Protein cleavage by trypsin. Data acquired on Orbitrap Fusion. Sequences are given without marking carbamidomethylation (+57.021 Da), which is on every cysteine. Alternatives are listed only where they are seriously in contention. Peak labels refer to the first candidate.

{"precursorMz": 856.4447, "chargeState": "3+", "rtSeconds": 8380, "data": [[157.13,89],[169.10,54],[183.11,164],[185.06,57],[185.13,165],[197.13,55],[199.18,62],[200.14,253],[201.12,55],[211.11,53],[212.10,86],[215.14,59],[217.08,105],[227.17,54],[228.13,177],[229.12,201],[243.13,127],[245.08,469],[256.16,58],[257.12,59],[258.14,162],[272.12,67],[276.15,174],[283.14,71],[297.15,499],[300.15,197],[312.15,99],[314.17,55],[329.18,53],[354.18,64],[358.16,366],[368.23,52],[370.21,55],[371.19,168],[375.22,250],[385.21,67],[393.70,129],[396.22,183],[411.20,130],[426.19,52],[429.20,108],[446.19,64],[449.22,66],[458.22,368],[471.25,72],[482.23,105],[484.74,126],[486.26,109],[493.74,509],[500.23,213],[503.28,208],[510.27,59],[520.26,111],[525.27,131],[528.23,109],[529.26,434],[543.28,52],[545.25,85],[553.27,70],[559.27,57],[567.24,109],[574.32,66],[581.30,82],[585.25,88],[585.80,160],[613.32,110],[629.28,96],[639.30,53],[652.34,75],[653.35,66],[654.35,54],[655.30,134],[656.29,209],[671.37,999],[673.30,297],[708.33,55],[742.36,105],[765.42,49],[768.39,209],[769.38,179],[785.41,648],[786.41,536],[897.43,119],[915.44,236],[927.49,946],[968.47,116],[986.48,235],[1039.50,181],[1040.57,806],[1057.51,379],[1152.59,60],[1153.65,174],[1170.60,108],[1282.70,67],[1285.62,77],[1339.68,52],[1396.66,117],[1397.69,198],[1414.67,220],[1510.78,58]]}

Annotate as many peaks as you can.
y2 (276.15), y3 (375.22), y4 (503.28), y5 (574.32), y6 (671.37), y7 (785.41), y9 (927.49), y10 (1040.57), y11 (1153.65), y12 (1282.70), b2 (228.13), b3 (329.18), b5 (545.25), b9 (915.44), b10 (986.48), b11 (1057.51), b12 (1170.60), b13 (1285.62), b14 (1414.67), y2-H2O (258.14), y4-NH3 (486.26), y6-H2O (653.35), y6-NH3 (654.35), b2-NH3 (211.11), b3-NH3 (312.15), b4-H2O (426.19), b5-NH3 (528.23), b6-NH3 (585.25), b7-H2O (655.30), b7-NH3 (656.29), b8-H2O (768.39), b9-H2O (897.43), b10-H2O (968.47), b11-H2O (1039.50), b12-H2O (1152.59), b14-H2O (1396.66), a2 (200.14), internal AI-CO (157.13), internal PA (169.10), internal VT-H2O (183.11), internal AI (185.13), internal II-CO (199.18), internal VT (201.12), internal NP (212.10), internal IE-CO (215.14), internal TD (217.08), internal II (227.17), internal LD (229.12), internal IE (243.13), internal DE (245.08), internal AAL (256.16), internal AAN (257.12), internal EAA (272.12), internal ANP (283.14), internal PAQ (297.15), internal ALD (300.15), internal AIE (314.17), internal AANP (354.18), internal LDE (358.16), internal IAAN (370.21), internal GAIE (371.19), internal AIEA (385.21), internal PAQV (396.22), internal NPAQ (411.20), internal ALDE (429.20), internal LDEI (471.25), internal PAQVE (525.27)

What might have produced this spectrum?
QVTDTGAIEAALDEIIAANPAQVEK
Certainty: firm, 99%
Also possible: none

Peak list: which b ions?
b2, b3, b5, b9, b10, b11, b12, b13 and b14.